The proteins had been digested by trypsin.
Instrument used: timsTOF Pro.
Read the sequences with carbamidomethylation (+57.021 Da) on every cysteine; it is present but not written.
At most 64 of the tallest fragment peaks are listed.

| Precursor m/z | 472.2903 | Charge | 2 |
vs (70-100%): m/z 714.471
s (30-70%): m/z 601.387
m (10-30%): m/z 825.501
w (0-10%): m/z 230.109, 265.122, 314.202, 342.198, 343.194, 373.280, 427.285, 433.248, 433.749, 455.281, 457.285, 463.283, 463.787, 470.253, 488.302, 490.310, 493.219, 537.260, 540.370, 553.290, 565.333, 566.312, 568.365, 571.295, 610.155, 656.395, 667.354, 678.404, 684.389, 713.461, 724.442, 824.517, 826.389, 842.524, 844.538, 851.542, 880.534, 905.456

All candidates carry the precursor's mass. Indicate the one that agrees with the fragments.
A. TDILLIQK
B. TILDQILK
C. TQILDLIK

Answer: C

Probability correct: 99%
Marked peaks: b2 230.109, int ILD 342.198, b3 343.194, y3 373.280, int ILDL 455.281, parent-H2O 2+ 463.283, int QILD 470.253, y4 488.302, b5-H2O 553.290, b5 571.295, y5 601.387, a6 656.395, b6-NH3 667.354, b6 684.389, y6 714.471, y7-H2O 824.517, y7-NH3 825.501, y7 842.524